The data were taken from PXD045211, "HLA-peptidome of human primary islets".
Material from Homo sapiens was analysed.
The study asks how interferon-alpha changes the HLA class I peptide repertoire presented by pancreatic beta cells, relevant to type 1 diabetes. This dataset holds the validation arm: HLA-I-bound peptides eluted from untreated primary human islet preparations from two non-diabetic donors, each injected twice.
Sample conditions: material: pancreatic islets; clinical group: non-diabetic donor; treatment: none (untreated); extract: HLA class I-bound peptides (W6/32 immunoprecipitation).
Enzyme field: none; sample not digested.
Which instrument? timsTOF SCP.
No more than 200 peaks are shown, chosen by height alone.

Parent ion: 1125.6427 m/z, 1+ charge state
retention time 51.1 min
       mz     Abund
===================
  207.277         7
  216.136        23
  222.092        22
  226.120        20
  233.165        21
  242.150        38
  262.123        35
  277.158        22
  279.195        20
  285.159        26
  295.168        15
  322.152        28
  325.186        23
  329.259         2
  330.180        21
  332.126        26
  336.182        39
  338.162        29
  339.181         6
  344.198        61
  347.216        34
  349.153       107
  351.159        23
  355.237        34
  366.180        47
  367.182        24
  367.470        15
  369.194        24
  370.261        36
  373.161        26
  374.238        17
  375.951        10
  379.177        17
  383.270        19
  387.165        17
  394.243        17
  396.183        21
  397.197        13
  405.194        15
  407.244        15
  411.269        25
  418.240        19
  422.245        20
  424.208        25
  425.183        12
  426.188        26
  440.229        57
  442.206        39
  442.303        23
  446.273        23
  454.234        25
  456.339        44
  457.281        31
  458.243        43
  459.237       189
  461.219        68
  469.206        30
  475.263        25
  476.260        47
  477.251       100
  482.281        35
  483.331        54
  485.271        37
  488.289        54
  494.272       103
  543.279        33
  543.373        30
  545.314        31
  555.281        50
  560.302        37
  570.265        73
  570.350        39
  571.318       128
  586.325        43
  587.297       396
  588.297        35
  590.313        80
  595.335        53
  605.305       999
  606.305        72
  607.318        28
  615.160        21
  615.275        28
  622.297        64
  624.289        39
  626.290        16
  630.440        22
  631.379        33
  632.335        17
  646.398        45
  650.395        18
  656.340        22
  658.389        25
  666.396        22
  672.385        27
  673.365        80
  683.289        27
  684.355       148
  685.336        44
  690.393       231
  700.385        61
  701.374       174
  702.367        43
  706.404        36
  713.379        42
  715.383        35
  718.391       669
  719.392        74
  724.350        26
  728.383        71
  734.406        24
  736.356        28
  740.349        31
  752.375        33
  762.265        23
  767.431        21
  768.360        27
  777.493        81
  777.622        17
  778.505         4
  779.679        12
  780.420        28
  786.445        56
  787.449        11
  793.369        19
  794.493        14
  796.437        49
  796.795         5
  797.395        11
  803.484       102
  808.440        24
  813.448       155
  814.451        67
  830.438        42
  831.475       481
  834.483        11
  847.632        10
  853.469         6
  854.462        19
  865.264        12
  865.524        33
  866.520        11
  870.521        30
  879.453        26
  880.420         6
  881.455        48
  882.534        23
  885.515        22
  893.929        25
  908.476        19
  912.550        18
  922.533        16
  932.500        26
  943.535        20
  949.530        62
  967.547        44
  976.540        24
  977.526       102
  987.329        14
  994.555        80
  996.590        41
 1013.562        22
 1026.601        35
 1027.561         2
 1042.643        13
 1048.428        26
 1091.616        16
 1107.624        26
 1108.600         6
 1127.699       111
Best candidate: FNSKQLLYL [almost certain, 99%]
Modifications: none
Chemical formula: C54H84N12O14
Precursor mass error: +11.0 ppm
Matched intensity: 53%
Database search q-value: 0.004
Neutral mass: 1124.635 Da
Order not fixed by the main ion series: F1-N2
Peak labels: 216.136 (internal-SK), 242.150 (internal-QL), 262.123 (b2), 277.158 (y2-H2O), 295.168 (y2), 330.180 (internal-NSK), 344.198 (internal-SKQ), 349.153 (b3), 355.237 (internal-QLL), 457.281 (internal-SKQL), 458.243 (internal-NSKQ), 459.237 (b4-H2O), 477.251 (b4), 483.331 (internal-KQLL), 587.297 (b5-H2O), 588.297 (b5-H2O 13C), 605.305 (b5), 606.305 (b5 13C), 607.318 (b5 13C2), 690.393 (a6), 700.385 (b6-H2O), 701.374 (b6-NH3), 702.367 (b6-NH3 13C), 718.391 (b6), 719.392 (b6 13C), 777.493 (y6), 778.505 (y6 13C), 803.484 (a7), 813.448 (b7-H2O), 814.451 (b7-H2O 13C), 831.475 (b7), 976.540 (b8-H2O), 977.526 (b8-NH3), 994.555 (b8), 1107.624 (precursor-H2O), 1108.600 (precursor-NH3)